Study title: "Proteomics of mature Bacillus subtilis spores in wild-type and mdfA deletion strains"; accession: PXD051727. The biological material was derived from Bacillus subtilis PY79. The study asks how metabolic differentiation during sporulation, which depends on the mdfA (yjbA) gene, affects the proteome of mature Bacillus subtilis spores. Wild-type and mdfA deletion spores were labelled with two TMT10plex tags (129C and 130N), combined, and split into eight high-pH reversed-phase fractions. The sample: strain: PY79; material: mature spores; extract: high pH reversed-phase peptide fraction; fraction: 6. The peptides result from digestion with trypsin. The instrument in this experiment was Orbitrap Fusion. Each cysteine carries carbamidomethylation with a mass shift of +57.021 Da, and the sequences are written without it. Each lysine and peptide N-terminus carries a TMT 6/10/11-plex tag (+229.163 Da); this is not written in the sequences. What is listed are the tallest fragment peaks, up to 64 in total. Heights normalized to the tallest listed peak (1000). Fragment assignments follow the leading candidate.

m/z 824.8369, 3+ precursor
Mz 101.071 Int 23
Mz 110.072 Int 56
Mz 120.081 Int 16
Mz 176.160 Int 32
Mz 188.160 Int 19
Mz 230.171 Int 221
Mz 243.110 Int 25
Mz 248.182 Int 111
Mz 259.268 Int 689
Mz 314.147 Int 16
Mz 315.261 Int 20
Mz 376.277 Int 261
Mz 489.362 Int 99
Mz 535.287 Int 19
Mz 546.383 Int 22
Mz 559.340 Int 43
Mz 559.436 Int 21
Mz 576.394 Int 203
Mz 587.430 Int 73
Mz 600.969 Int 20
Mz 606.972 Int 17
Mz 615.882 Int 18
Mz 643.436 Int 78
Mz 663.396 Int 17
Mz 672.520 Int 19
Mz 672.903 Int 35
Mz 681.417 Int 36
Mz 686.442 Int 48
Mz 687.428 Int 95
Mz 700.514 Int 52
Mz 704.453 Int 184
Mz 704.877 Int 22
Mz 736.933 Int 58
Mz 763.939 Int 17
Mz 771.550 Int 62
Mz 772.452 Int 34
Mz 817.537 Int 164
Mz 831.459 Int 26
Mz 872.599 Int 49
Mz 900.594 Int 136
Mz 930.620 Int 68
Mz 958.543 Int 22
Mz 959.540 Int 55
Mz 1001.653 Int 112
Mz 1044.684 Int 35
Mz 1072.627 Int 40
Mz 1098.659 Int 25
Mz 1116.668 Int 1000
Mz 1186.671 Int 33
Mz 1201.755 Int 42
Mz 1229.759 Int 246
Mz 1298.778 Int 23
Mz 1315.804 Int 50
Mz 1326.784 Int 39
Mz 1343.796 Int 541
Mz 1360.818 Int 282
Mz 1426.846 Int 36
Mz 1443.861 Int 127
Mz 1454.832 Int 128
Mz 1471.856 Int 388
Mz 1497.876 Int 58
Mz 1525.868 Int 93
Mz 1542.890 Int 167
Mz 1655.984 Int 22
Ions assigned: y1 at 376.277; y2 at 489.362; y3 at 576.394; y4 at 704.453; y5 at 817.537; y6 at 930.620; b1 at 587.430; b2 at 700.514; b3 at 771.550; b4 at 900.594; b6 at 1116.668; b7 at 1229.759; b8 at 1343.796; b9 at 1471.856; b10 at 1542.890; b11 at 1655.984; y4-H2O at 686.442; y4-NH3 at 687.428; b6-H2O at 1098.659; b8-H2O 2+ at 663.396; b9-NH3 at 1454.832; b10-NH3 at 1525.868; a1 at 559.436; a2 at 672.520; a4 at 872.599; a7 at 1201.755; a8 at 1315.804; a9 at 1443.861; int(NQ) at 243.110; int(NQA) at 314.147; Q immonium at 101.071; intact tag at 230.171
Match: KLAETDLNQALIQSIK - 0.99
Formula: C102[13C]12H197N24[15N]3O32
Precursor mass error: -1.7 ppm
Matched intensity: 69%
Source protein: Bis(5'-nucleosyl)-tetraphosphatase, symmetrical (yqeK, P54456)
Protein positions: 143-158